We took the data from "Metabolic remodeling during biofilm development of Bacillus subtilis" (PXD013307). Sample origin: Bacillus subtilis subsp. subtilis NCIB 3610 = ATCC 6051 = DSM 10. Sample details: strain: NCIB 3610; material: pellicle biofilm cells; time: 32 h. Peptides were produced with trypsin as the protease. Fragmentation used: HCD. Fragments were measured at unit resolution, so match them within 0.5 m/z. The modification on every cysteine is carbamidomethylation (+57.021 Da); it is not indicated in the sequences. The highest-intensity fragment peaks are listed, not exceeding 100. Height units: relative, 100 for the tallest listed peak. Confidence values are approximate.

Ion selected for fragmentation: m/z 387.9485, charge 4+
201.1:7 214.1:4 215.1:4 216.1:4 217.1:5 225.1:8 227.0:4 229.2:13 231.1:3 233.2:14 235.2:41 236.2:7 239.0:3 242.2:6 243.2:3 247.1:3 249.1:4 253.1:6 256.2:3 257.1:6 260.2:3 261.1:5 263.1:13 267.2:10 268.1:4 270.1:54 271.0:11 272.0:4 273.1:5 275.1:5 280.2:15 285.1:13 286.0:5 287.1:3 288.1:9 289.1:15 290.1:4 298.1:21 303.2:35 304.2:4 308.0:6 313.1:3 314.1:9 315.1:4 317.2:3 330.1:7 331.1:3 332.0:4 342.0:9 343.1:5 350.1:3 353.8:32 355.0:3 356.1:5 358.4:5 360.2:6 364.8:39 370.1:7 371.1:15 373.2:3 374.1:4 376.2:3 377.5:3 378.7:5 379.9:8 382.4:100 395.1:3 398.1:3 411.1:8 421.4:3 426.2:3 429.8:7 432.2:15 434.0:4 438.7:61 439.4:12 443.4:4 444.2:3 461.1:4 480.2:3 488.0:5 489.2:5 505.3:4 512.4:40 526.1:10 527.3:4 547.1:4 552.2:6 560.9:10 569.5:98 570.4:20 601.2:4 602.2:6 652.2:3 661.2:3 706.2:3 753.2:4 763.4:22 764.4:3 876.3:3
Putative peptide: (pyro)-QWIDFIGHHEKR [confident]
Monoisotopic mass: 1547.7633 Da; Precursor mass error: +1.0 ppm; Organism: Bacillus subtilis; Measured neutral mass: 1547.765 Da; Residues the ladder does not order: Q1-W2, K11-R12
Ion assignments:
- 303.2: y2
- 432.2: y3
- 353.8: y5++
- 763.4: y6
- 382.4: y6++
- 438.7: y7++
- 512.4: y8++
- 342.0: y8+++
- 298.1: b2
- 411.1: b3
- 526.1: b4
- 560.9: y9-H2O++
- 280.2: b2-H2O
- 270.1: a2
- 285.1: y4++ or y2-H2O
- 569.5: y4 or y9++
- 527.3: b4 13C
- 764.4: y6 13C